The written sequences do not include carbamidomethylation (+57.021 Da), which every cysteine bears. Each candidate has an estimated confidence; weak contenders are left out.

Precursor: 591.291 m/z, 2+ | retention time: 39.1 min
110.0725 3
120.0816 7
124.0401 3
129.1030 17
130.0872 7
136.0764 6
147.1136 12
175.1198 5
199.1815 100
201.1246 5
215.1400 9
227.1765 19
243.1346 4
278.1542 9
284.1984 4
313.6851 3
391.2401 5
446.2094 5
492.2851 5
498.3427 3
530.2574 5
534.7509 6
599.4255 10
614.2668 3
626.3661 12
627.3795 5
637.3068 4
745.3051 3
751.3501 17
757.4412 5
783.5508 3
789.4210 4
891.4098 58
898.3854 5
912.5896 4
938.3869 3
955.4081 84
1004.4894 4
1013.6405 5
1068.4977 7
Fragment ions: y1 (147.1136), y2 (278.1542), y3 (391.2401), y4 (492.2851), y7 (898.3854), y8 (955.4081), y9 (1068.4977), y9++ (534.7509), b2 (227.1765), b3 (284.1984), y1-H2O (129.1030), y1-NH3 (130.0872), y8-NH3 (938.3869), a2 (199.1815), TL internal (215.1400)
Best hit: LIGMN[+0.9840]CTLMK (99%)
PTMs: deamidation on N5 | Matched intensity: 61% | Bond coverage: 7 of 9

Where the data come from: Sample origin: Homo sapiens. Proteins were subjected to digestion with trypsin. Fragmentation technique: HCD.